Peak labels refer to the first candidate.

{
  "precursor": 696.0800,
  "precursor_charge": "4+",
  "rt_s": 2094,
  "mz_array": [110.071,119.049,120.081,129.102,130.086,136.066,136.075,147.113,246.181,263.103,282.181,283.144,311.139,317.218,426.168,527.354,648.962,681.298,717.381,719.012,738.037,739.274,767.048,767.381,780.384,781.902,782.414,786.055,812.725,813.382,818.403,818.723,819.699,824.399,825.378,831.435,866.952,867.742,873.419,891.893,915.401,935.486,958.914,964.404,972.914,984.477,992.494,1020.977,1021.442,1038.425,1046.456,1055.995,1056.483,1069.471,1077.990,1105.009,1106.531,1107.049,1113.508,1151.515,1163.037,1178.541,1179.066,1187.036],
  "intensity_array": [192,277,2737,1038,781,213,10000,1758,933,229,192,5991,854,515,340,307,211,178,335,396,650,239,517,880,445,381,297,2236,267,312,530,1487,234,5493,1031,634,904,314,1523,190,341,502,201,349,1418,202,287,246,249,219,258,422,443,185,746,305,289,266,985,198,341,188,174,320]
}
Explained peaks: 147.113 (y1 +K); 246.181 (y2 +V); 317.218 (y3 +A); 527.354 (y5 +PL); 717.381 (y12(2+)); 781.902 (y13(2+) +E); 831.435 (y14(2+) +V); 866.952 (y15(2+) +A); 935.486 (y16(2+) +H); 738.037 (y20(3+)); 767.048 (y21(3+) +S); 786.055 (y22(3+) +G); 824.399 (y23(3+) +D); 873.419 (y24(3+) +F); 311.139 (b2 +YF); 426.168 (b3 +D); 1046.456 (b19(2+)); 129.102 (y1-H2O); 130.086 (y1-NH3); 283.144 (a2); 263.103 (internal FD); 282.181 (internal PLA); 110.071 (immonium H); 120.081 (immonium F); 136.075 (immonium Y); 767.381 (y21(3+) 13C)
Rank 1: YFDGSGGNNHAVEHYRETGYPLAVK (confidence 0.99)
Modified residues: none | Chemical formula: C124H177N35O39 | Calculated mass: 2780.2943 Da | Precursor error: -1.2 ppm | Residues whose order the peaks leave open: G6-N9, H14-G19, P21-L22

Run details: Species listed for the study: Homo sapiens and Mus musculus. Experimental condition: strain: C57BL/6; material: cerebellum; genotype: wild type; extract: whole tissue lysate (8 M urea); method: Orbitrap Exploris 480. Enzyme: trypsin. Precursor fragmentation: HCD.